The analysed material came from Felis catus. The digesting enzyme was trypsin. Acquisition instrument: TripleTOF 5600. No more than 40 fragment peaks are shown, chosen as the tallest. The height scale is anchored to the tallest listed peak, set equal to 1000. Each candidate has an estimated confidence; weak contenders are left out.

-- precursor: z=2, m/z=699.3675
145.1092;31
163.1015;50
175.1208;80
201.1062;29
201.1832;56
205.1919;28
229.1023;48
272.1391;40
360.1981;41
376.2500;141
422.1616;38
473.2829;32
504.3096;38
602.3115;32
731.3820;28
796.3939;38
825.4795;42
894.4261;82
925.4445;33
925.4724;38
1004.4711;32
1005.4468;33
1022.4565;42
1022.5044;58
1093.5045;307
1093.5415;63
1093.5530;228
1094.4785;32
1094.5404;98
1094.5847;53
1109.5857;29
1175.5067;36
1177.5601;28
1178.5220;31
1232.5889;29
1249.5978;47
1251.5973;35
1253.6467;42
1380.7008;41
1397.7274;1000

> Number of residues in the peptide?
Residue count: 9.

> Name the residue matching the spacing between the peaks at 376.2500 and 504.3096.
The gap is 128.0596, which matches glutamine (Q), residue mass 128.0586.

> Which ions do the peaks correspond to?
175.1208 is y1 | 360.1981 is y3 | 473.2829 is y4 | 731.3820 is y6 | 894.4261 is y7 | 1022.5044 is y8 | 376.2500 is b1 | 504.3096 is b2 | 925.4445 is b5 | 1109.5857 is b7 | 272.1391 is y2-NH3 | 1004.4711 is y8-H2O | 1005.4468 is y8-NH3 | 1397.7274 is precursor

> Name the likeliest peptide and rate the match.
  (itraq8)-AQYEEIANR: secure

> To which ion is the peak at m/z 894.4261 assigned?
The signal at m/z 894.4261 is annotated y7: the last 7 residues (YEEIANR), charge 1+.

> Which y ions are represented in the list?
y1, y3, y4, y6, y7 and y8.